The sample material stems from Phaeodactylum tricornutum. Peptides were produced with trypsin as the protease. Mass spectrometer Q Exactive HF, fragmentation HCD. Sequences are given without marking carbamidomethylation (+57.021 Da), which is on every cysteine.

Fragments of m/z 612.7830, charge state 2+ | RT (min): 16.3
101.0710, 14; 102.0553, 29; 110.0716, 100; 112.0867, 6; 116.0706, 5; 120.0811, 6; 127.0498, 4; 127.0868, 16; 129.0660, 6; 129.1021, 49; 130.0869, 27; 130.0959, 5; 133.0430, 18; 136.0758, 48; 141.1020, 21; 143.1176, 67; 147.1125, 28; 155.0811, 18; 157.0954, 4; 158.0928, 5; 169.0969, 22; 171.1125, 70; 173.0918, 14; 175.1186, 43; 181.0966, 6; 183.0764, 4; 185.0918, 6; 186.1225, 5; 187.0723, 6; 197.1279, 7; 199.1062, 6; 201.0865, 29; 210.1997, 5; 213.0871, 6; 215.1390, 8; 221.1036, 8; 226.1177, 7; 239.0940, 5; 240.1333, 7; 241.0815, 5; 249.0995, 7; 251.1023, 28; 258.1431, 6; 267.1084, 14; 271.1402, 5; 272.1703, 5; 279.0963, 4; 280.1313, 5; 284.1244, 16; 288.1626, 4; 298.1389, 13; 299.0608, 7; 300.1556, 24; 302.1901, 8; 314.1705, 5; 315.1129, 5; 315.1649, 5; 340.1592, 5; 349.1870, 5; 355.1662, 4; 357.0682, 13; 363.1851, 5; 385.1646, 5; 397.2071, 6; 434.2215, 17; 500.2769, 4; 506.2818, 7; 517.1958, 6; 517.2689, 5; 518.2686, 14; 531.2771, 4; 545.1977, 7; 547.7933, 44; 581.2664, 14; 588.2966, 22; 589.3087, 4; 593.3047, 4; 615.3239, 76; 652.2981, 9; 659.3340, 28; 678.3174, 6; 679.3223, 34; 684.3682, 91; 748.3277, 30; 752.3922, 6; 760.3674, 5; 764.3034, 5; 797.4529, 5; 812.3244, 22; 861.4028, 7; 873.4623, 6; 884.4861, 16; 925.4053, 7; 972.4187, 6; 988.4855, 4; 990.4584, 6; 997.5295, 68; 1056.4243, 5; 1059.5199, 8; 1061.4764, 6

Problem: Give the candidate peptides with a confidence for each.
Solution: VAELCAM[Oxidation]ASEK (prob. 99%)

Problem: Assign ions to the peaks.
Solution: E immonium (102.0553), y1-H2O+ (129.1021), y1-NH3+ (130.0869), C(cam) immonium (133.0430), a2+ (143.1176), y1+ (147.1125), b2+ (171.1125), y2-H2O+ (258.1431), b3+ (300.1556), y3+ (363.1851), y4+ (434.2215), y5+ (581.2664), y6-CH4SO+ (588.2966), y6+ (652.2981), y7-CH4SO+ (748.3277), y7+ (812.3244), y8+ (925.4053), y9-CH4SO+ (990.4584)

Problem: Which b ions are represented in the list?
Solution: b2 and b3.

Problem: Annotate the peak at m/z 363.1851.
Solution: The peak at m/z 363.1851 is assigned to y3+, which represents the last 3 residues (SEK), charge 1+.

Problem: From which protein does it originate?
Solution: Malonyl-CoA:ACP transacylase (MAT) domain-containing protein (PTTT1_LOCUS40495, A0A8J9T2X0), residues 193 to 203; number of other genes with the same peptide: 1.

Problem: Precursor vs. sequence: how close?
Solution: Against the calculated m/z of 612.7836, the error is -0.9 ppm.